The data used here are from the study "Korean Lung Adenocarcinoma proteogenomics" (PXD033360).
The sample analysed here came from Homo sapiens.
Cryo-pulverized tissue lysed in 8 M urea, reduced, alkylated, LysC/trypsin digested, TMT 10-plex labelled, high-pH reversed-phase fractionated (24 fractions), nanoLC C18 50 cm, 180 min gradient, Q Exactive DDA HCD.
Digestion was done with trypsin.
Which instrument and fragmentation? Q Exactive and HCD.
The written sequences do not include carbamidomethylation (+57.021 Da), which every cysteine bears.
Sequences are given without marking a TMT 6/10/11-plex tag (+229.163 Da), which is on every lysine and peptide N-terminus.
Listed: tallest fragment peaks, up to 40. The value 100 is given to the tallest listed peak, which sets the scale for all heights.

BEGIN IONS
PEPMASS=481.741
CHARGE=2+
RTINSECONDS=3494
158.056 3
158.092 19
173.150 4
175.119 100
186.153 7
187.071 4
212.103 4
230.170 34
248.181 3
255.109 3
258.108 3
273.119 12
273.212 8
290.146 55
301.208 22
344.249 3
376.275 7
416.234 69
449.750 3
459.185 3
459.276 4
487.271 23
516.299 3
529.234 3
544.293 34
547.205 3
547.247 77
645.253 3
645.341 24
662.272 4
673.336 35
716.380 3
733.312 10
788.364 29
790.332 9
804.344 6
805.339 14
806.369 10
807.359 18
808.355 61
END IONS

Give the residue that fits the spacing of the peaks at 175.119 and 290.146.
Gap of 115.027 observed, consistent with residue mass 115.027 for aspartate (D).

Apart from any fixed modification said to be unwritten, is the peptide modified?
No, nothing to report.

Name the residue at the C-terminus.
Arginine (R)

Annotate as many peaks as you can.
- 175.119: y1
- 547.247: y5
- 416.234: b2
- 290.146: y2
- 673.336: b5
- 230.170: cleaved tag
- 544.293: b4
- 788.364: b6
- 645.341: a5
- 487.271: b3
- 301.208: b1
- 158.092: y1-NH3
- 273.119: y2-NH3
- 273.212: a1
- 187.071: int. DA
- 662.272: y6
- 459.276: a3
- 516.299: a4
- 645.253: y6-NH3
- 258.108: int. AGE
- 529.234: y5-H2O
- 459.185: y4-NH3

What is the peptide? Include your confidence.
ADAGEDR
Assignment confidence: 99%

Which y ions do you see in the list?
y1, y2, y5 and y6.

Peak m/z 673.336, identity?
m/z 673.336, ion b5, the first 5 residues (ADAGE), charge 1+.

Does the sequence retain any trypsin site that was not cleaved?
Missed sites: 0.